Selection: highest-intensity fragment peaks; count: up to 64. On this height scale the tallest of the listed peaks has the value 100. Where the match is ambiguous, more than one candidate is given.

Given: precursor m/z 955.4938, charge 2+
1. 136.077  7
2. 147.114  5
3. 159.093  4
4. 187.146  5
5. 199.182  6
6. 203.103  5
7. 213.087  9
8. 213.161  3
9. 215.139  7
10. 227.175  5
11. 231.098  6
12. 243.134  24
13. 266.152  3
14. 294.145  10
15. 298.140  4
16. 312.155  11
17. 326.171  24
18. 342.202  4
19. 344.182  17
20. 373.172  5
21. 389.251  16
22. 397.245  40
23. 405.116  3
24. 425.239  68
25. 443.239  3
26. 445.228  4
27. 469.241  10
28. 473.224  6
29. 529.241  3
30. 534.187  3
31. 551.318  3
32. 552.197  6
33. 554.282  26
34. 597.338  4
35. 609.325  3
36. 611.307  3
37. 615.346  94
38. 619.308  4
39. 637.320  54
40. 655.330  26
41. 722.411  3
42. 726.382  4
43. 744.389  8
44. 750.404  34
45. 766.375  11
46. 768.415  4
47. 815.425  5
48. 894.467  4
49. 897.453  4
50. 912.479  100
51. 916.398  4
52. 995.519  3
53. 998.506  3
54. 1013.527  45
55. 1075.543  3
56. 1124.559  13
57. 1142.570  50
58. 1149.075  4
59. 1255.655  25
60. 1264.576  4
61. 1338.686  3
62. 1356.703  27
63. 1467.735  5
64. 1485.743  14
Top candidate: [Gln->pyro-Glu]-QTVIETIETPAEPEK[GG]K
Confidence in the match: 99%
Monoisotopic mass: 1908.9680 Da
Explained intensity: 92%
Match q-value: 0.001
Organism: Caenorhabditis elegans
Residues the ladder does not order: Q1-T2, P13-E14
Matched peaks: 912.479 (y7) | 615.346 (y4) | 425.239 (b4) | 637.320 (b6-H2O) | 1142.570 (y9) | 1013.527 (y8) | 397.245 (a4) | 750.404 (b7-H2O) | 1356.703 (y11) | 554.282 (b5) | 655.330 (b6) | 1255.655 (y10) | 326.171 (internal-IET-H2O) | 243.134 (internal-IE) | 344.182 (internal-IET) | 389.251 (y2) | 1485.743 (y12) | 1124.559 (y9-H2O) | 312.155 (b3) | 766.375 (internal-PAEPEK[GG]) | 294.145 (b3-H2O) | 469.241 (internal-PEK[GG]) | 213.087 (b2) | 744.389 (y5) | 215.139 (internal-TI) | 231.098 (internal-ET) | 473.224 (internal-ETIE) | 147.114 (y1) | 203.103 (internal-ET-CO) | 187.146 (internal-TI-CO) | 815.425 (y6) | 1467.735 (y12-H2O) | 768.415 (b7) | 342.202 (internal-VIE) | 894.467 (y7-H2O) | 726.382 (y5-H2O) | 298.140 (internal-PAE) | 445.228 (internal-TIET) | 897.453 (b8) | 597.338 (y4-H2O) | 213.161 (internal-VI) | 998.506 (b9) | 995.519 (y8-H2O) | 1338.686 (y11-H2O)

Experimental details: Species of origin: Caenorhabditis elegans. Experimental condition: material: whole worms; genotype: wild type; time: day 5 of adulthood; extract: diGly (K-ε-GG) peptide enrichment; treatment: vector RNAi (control). Digestion protease: trypsin. For these measurements the instrument was Q Exactive HF and fragmentation was done by HCD.